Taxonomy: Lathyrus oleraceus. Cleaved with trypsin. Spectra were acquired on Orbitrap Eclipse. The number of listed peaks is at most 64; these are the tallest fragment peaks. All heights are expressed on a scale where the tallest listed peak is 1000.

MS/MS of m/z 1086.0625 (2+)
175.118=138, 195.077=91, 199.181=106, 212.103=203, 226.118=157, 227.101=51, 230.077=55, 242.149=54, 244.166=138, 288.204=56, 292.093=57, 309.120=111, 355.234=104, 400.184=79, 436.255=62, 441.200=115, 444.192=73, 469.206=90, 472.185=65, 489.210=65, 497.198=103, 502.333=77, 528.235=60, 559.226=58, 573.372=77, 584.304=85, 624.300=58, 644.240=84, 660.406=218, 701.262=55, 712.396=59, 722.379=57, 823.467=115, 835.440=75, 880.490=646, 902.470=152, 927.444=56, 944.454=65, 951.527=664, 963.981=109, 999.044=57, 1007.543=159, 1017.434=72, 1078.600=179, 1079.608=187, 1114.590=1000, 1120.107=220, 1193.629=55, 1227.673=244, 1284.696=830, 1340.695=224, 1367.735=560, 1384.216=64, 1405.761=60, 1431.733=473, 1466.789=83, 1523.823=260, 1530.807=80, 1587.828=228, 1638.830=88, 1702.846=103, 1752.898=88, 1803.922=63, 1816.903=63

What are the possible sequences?
ILQNDGVM(ox)GLYAGYSATLLR [0.99]

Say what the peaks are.
ion	m/z
y10	1114.590
y12	1284.696
y9	951.527
y8	880.490
y13-CH4SO	1367.735
y13	1431.733
y15-CH4SO	1523.823
y11	1227.673
y15	1587.828
y6	660.406
y1	175.118
y7	823.467
y18-H2O^2	963.981
a2	199.181
b3	355.234
y16	1702.846
y17-CH4SO	1752.898
b5	584.304
y14	1530.807
y5	573.372
y4	502.333
b9	944.454
y17	1816.903
b6-NH3	624.300
b7-H2O	722.379
y2	288.204
internal-ND	230.077
internal-LQ	242.149

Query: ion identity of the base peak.
m/z 1114.590 is labelled y10, which refers to the last 10 residues (YAGYSATLLR), charge 1+.

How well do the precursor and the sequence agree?
Error +0.6 ppm vs. calculated m/z 1086.0619.

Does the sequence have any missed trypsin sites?
None present.